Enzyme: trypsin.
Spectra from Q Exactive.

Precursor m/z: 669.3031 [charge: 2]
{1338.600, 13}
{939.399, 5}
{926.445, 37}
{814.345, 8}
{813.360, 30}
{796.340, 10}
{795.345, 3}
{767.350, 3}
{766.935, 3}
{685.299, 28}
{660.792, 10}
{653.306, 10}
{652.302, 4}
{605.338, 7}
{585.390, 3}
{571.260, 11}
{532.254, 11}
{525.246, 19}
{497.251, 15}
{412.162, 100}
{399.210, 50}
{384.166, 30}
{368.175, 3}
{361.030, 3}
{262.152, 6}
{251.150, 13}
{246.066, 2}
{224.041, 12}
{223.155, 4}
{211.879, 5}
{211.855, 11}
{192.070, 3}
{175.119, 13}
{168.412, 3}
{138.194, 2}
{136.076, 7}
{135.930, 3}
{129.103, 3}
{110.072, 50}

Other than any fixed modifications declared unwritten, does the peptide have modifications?
Yes, namely cyclisation to pyroglutamate on the N-terminus.

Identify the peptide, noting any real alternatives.
[Gln->pyro-Glu]-QYHLQNGDHSR
P(correct): 0.99
Other contenders: -

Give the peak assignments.
110.072: immonium H
136.076: immonium Y
175.119: y1
223.155: internal-HL-CO
251.150: internal-HL
262.152: y2
384.166: a3
399.210: y3
412.162: b3
497.251: a4
525.246: b4
532.254: y9++
571.260: y5
653.306: b5
660.792: prec-NH3++
685.299: y6
767.350: b6
795.345: y7-H2O
796.340: y7-NH3
813.360: y7
926.445: y8
939.399: b8

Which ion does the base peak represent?
m/z 412.162, ion b3, the first 3 residues (QYH), charge 1+.